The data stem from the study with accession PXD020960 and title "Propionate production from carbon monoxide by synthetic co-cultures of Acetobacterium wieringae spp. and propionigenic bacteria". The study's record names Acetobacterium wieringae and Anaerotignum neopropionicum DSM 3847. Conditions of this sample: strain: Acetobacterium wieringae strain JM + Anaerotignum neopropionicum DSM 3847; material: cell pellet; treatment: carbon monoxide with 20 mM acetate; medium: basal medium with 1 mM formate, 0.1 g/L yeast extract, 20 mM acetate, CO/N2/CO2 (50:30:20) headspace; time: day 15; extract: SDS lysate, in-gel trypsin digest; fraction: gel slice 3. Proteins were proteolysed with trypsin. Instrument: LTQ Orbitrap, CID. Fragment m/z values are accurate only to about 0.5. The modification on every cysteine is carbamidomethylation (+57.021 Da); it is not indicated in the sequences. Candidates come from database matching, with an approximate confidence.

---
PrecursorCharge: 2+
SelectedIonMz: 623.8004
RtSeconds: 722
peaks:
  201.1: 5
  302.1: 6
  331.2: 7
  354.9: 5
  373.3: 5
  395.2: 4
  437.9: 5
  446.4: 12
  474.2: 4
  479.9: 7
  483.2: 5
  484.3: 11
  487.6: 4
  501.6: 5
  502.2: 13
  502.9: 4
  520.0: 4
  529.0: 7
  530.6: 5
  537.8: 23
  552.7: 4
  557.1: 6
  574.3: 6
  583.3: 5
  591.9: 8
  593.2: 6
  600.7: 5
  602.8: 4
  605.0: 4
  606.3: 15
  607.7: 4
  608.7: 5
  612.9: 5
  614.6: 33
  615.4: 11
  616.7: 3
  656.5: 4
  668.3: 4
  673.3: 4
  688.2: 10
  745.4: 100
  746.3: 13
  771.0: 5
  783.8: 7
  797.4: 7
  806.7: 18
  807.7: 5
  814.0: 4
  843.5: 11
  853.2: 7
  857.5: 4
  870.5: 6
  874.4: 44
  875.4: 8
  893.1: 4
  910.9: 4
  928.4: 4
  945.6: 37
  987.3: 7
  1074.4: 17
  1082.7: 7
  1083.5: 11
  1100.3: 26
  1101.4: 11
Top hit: TAEAEGNQDAIK
P(correct): 99%
Modified residues: none
Formula: C50H83N15O22
Monoisotopic mass: 1245.5837 Da
Mass error: +2.0 ppm
Bond coverage: 10 of 11
Order not shown by the fragments: T1-A2
Matched peaks: 331.2 is y3+, 446.4 is y4+, 574.3 is y5+, 688.2 is y6+, 745.4 is y7+, 874.4 is y8+, 945.6 is y9+, 1074.4 is y10+, 537.8 is y10++, 302.1 is b3+, 502.2 is b5+, 673.3 is b7+, 987.3 is b10+, 1100.3 is b11+, 928.4 is y9-NH3+, 484.3 is b5-H2O+, 1083.5 is b11-NH3+, 474.2 is a5+, 614.6 is p-H2O++, 746.3 is y7+ isotope, 875.4 is y8+ isotope, 1101.4 is b11+ isotope